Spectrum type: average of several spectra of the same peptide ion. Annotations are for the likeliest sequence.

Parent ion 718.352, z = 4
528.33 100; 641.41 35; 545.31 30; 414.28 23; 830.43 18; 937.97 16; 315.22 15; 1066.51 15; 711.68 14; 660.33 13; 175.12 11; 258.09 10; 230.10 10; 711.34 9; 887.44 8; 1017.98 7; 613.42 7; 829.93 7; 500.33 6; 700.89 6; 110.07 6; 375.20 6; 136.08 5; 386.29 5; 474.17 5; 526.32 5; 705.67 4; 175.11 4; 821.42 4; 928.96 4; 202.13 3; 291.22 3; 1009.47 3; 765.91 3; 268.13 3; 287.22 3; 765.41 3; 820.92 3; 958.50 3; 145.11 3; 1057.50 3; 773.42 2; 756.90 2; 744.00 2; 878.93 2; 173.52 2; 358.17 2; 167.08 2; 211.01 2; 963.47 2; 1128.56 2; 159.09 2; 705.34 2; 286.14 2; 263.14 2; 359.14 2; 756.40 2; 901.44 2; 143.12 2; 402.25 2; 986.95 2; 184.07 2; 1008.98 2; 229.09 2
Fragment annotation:
b4 528.33
b5 641.41
y5 545.31
b3 414.28
y8 830.43
y16-H3PO4++ 937.97
b2 315.22
y18-H3PO4++ 1066.51
y6 660.33
y1 175.12
int PC[+57.0215] 258.09
int PC[+57.0215]-CO 230.10
y15-H3PO4++ 887.44
y17-H3PO4++ 1017.98
a5 613.42
y14-H3PO4++ 829.93
a4 500.33
y12-H3PO4++ 700.89
y3 375.20
a3 386.29
int PC[+57.0215]TD 474.17
b1 202.13
y13-H3PO4++ isotope 765.91
a2 287.22
y13-H3PO4++ 765.41
y9 958.50
cleaved tag 145.11
y7 773.42
y18+++ 744.00
y3-NH3 358.17
y11-H3PO4 1128.56
int GLD 286.14
int PC[+57.0215]T 359.14
int EK[+144.1021] 402.25
y16++ 986.95
Call: [+144.1021]-GLVNIPC[+57.0215]TDEEK[+144.1021]S[+79.9663]TQGLDGLAER
Certainty: moderate
Not ruled out: [+144.1021]-GLVNIPC[+57.0215]TDEEK[+144.1021]ST[+79.9663]QGLDGLAER, very low
Protein: Fructose-bisphosphate aldolase (FBPA, Q7KQL9)

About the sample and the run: The sample material stems from Plasmodium falciparum. Note that fragmentation was by HCD.